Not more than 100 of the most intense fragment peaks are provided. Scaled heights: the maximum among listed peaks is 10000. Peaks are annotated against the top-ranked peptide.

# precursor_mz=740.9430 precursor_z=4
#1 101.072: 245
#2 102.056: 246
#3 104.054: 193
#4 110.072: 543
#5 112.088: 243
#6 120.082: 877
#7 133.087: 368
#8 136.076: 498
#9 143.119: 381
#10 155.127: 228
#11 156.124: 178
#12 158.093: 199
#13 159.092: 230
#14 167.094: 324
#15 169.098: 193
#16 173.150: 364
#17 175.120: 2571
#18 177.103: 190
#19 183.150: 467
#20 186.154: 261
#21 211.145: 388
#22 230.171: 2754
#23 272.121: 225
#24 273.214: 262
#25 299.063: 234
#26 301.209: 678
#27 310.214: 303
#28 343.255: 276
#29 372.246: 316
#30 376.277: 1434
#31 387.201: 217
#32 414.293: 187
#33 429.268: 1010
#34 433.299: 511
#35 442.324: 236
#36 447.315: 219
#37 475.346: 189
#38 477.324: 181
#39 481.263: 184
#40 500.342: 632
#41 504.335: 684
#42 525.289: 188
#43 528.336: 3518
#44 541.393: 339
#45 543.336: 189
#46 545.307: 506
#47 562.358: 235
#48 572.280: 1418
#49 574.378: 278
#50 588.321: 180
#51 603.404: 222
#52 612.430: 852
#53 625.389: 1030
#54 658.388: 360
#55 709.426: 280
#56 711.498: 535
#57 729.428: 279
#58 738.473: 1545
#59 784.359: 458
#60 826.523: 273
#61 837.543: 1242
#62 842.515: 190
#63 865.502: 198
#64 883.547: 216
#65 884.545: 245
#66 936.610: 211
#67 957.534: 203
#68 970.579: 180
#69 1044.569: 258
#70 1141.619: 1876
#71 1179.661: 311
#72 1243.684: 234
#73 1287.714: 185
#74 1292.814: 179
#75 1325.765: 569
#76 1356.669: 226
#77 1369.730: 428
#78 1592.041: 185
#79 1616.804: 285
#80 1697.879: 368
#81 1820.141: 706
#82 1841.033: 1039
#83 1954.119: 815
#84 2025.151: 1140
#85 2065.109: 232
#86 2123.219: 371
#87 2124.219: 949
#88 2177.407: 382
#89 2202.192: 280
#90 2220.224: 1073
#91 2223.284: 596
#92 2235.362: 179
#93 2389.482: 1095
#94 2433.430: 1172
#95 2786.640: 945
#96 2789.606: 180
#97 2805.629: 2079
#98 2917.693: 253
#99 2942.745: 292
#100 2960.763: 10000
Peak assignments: 175.120 (y1), 387.201 (y3), 572.280 (y5), 784.359 (y7), 1141.619 (y8), 1369.730 (y10), 1841.033 (y12), 1954.119 (y13), 2025.151 (y14), 2124.219 (y15), 2223.284 (y16), 2433.430 (y18), 301.209 (b1), 372.246 (b2), 429.268 (b3), 528.336 (b4), 625.389 (b5), 738.473 (b6), 837.543 (b7), 936.610 (b8), 1592.041 (b12), 1820.141 (b14), 2177.407 (b15), 2389.482 (b17), 2786.640 (b21), 158.093 (y1-NH3), 273.214 (a1), 500.342 (a4), 2960.763 (precursor), 183.150 (int(PI-CO)), 211.145 (int(PI)), 310.214 (int(VPI)), 112.088 (imm. R-NH3), 230.171 (whole tag)
Potential peptides:
#1 [TMT6plex]-AAGVPIVVAINK[TMT6plex]IDK[TMT6plex]PDANPDR (confidence 99%)
Molecular formula: C124[13C]12H229N32[15N]3O37; Calculated mass: 2959.7427 Da; Matched intensity: 64%; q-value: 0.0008; Neutral mass: 2959.743 Da; Order taken from the database: N11-K12, I13-D14, P16-D17, A18-N19, P20-D21

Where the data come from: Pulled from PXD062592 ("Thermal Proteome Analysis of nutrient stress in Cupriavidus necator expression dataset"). Taxonomy: Cupriavidus necator H16. Conditions of this sample: strain: H16; material: cells. Proteins were digested with trypsin. These spectra were measured on Q Exactive. Fragment m/z values are singly charged equivalents where a charge could be assigned, and as recorded otherwise.